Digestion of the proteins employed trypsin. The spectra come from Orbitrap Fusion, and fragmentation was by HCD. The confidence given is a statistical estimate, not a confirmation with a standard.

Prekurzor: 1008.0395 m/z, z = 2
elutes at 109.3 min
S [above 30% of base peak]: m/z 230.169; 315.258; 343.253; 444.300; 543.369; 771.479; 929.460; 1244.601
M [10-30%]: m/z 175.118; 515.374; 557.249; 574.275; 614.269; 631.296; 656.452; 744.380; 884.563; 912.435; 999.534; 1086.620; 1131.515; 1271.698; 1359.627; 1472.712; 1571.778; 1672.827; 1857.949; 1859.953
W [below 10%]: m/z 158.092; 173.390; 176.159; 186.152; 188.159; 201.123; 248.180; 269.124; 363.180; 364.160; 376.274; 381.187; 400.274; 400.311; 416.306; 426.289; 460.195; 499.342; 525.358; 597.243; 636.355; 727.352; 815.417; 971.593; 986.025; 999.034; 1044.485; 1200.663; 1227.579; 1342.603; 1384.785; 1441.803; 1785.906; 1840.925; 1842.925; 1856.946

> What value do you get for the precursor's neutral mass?
Applying (m/z − 1.00728) × 2 yields 2014.064 Da.

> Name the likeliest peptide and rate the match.
[+229.1629]-LTVLDLSDNALGPNGMR
Probability: 99%

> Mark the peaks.
* 175.118 = y1
* 363.180 = y3
* 574.275 = y5
* 631.296 = y6
* 744.380 = y7
* 815.417 = y8
* 929.460 = y9
* 1044.485 = y10
* 1131.515 = y11
* 1244.601 = y12
* 1359.627 = y13
* 1472.712 = y14
* 1571.778 = y15
* 1672.827 = y16
* 343.253 = b1
* 444.300 = b2
* 543.369 = b3
* 656.452 = b4
* 771.479 = b5
* 884.563 = b6
* 971.593 = b7
* 1086.620 = b8
* 1200.663 = b9
* 1271.698 = b10
* 1384.785 = b11
* 1441.803 = b12
* 158.092 = y1-NH3
* 460.195 = y4-NH3
* 557.249 = y5-NH3
* 614.269 = y6-NH3
* 727.352 = y7-NH3
* 912.435 = y9-NH3
* 1227.579 = y12-NH3
* 1342.603 = y13-NH3
* 426.289 = b2-H2O
* 525.358 = b3-H2O
* 315.258 = a1
* 416.306 = a2
* 515.374 = a3
* 999.034 = prec-H2O^2+
* 999.534 = prec-NH3^2+
* 201.123 = TV internal
* 269.124 = GPN internal
* 230.169 = intact tag

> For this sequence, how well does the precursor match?
m/z calculated: 1008.0433. Resulting error: -3.8 ppm.